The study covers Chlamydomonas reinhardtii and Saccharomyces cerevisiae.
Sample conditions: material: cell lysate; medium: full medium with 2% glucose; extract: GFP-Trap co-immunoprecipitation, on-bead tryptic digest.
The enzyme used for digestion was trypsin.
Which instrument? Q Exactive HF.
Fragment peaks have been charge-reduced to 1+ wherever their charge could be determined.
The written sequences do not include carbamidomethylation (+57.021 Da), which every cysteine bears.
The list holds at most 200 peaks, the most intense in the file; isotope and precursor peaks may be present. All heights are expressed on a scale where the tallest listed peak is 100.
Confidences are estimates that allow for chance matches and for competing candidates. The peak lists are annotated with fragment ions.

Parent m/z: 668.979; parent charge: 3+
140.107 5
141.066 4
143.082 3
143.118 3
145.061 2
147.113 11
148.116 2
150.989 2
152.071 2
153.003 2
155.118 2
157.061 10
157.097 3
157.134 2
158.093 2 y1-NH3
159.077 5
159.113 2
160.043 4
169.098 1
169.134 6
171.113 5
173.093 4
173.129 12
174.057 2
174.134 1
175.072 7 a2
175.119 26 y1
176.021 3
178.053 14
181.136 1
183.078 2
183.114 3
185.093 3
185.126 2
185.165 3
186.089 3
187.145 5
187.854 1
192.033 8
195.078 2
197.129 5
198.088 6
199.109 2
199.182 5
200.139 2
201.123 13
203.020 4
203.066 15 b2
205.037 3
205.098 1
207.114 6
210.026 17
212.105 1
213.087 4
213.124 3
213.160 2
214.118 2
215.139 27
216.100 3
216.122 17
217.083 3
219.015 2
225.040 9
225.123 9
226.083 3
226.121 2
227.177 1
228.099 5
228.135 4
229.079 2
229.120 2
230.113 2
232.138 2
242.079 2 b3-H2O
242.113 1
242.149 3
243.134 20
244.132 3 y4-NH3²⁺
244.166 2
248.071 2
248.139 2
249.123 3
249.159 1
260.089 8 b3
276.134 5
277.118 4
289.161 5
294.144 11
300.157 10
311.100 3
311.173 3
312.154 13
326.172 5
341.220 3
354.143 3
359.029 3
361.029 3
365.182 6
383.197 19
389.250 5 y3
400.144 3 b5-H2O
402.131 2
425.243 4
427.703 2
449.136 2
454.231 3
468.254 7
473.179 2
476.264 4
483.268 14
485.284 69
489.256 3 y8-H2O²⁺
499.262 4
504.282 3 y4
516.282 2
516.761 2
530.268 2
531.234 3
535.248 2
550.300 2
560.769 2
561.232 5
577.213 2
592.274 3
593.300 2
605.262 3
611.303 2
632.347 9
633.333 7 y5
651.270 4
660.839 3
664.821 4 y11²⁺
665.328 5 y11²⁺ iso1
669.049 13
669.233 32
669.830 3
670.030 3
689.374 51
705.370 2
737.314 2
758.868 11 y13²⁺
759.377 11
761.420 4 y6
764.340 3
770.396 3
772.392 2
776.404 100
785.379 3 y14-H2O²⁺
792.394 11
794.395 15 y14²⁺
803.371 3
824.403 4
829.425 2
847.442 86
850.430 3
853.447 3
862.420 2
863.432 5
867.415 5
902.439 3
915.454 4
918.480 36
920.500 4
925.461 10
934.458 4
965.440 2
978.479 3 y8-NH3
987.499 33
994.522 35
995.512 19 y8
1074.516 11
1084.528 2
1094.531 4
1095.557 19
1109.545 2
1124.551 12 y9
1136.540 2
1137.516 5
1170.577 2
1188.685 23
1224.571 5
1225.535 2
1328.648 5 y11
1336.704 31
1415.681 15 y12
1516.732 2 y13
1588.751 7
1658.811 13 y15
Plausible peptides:
* SDGSAATSGFEFSKEDTLR	90%
Share of listed intensity explained: 14%; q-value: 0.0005; Protein match: 26S proteasome regulatory subunit RPN1 (RPN1, P38764); Location: 184-202; Organism: Saccharomyces cerevisiae; Observed mass: 2003.915 Da; Order not shown by the fragments: S1-D2, G9-F10, F12-S13, T17-L18